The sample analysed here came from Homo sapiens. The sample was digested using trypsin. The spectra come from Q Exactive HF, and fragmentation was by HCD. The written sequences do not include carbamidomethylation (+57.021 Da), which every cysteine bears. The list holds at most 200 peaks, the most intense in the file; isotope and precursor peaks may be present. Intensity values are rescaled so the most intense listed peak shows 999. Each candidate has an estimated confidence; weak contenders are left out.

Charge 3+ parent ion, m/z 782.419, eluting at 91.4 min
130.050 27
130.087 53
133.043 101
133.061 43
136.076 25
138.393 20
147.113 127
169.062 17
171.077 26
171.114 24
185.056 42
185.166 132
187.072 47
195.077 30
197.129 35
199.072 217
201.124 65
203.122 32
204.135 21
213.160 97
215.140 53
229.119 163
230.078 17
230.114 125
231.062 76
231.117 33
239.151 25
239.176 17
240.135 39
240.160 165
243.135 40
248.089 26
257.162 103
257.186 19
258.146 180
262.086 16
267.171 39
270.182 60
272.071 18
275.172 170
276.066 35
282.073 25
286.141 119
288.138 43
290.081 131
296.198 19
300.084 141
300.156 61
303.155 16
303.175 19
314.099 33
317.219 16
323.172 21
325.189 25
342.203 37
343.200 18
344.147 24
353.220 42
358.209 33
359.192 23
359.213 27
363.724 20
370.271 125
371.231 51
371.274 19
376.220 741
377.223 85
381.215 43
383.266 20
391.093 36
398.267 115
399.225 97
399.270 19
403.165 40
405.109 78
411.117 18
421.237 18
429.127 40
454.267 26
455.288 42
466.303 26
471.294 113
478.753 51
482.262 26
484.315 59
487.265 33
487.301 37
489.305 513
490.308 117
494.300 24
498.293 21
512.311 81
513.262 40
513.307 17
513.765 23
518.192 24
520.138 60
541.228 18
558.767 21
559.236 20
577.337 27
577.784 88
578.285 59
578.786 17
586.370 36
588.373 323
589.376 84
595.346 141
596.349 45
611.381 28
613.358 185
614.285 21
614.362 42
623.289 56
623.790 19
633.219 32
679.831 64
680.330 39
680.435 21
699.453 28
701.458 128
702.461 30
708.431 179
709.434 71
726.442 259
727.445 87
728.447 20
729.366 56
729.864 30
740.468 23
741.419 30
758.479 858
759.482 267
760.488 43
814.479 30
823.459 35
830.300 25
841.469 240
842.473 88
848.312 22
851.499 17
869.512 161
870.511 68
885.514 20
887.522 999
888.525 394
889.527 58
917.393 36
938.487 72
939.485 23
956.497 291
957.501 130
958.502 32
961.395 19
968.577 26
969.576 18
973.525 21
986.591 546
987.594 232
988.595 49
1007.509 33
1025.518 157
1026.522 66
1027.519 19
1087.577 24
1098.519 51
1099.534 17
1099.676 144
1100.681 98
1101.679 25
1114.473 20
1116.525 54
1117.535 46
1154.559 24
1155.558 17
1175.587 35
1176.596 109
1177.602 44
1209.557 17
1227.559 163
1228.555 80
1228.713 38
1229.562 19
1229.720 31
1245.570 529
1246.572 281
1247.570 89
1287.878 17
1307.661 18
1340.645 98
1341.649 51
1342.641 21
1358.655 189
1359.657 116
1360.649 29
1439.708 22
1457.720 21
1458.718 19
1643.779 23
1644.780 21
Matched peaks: y1-NH3+ 130.087, immonium C(cam) 133.043, immonium Y 136.076, y1+ 147.113, a2+ 201.124, b2+ 229.119, b3+ 342.203, y3+ 381.215, a5+ 484.315, b5-H2O+ 494.300, b5+ 512.311, b6-H2O+ 595.346, b6-H2O+ 13C 596.349, b6+ 613.358, b6+ 13C 614.362, y5-NH3+ 623.289, b7-H2O+ 708.431, b7-H2O+ 13C 709.434, b7+ 726.442, b7+ 13C 727.445, b7+ 13C2 728.447
Match: DLIVATIAVKYTQSNSVCYAK as its M+1 isotope (0.40)